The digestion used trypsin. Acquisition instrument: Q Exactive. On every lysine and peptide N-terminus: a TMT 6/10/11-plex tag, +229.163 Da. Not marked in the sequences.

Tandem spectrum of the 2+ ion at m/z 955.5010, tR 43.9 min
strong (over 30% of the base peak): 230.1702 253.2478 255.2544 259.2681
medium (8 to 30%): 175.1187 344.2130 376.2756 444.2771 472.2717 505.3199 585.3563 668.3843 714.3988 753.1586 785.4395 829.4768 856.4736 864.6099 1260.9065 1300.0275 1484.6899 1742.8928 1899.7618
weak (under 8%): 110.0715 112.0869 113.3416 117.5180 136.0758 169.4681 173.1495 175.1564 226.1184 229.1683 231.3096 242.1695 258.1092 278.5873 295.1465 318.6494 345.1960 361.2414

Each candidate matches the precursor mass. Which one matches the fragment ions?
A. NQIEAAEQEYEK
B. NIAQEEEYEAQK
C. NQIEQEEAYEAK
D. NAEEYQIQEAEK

A fits best. In terms of matched b and y ions, the counts are 9 for A, 3 for B, 5 for C and 3 for D.

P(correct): 0.99
Peak assignments: 136.0758 = imm(Y), 230.1702 = whole tag, 344.2130 = b1, 376.2756 = y1, 444.2771 = a2, 472.2717 = b2, 505.3199 = y2, 585.3563 = b3, 668.3843 = y3, 714.3988 = b4, 785.4395 = b5, 856.4736 = b6